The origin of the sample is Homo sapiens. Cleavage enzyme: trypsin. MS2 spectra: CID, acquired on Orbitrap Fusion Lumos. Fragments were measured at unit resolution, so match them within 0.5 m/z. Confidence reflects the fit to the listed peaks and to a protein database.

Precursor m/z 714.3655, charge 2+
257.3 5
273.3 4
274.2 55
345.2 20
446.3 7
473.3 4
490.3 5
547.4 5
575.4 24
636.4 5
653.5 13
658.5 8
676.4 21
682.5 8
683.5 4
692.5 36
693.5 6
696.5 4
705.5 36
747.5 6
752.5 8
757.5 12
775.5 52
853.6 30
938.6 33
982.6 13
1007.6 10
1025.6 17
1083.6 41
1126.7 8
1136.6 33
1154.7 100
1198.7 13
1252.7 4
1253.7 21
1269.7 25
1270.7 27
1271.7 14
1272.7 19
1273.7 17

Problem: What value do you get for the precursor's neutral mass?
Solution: Evaluating 2 × (m/z − 1.00728) gives 1426.716 Da.

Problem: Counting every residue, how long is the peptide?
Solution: It has 10 residues.

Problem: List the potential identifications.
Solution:
  (+229.16)-DTETVYSEVR (confidence 99%)

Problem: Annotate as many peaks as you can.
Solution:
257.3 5 y2-NH3
273.3 4 none
274.2 55 y2
345.2 20 b1
446.3 7 b2
473.3 4 y4-NH3
490.3 5 y4
547.4 5 a3
575.4 24 b3
636.4 5 y5-NH3
653.5 13 y5
658.5 8 b4-H2O
676.4 21 b4
682.5 8 none
683.5 4 none
692.5 36 none
693.5 6 none
696.5 4 none
705.5 36 parent-H2O^2+
747.5 6 a5
752.5 8 y6
757.5 12 b5-H2O
775.5 52 b5
853.6 30 y7
938.6 33 b6
982.6 13 y8
1007.6 10 b7-H2O
1025.6 17 b7
1083.6 41 y9
1126.7 8 a8
1136.6 33 b8-H2O
1154.7 100 b8
1198.7 13 none
1252.7 4 none
1253.7 21 b9
1269.7 25 none
1270.7 27 none
1271.7 14 none
1272.7 19 none
1273.7 17 none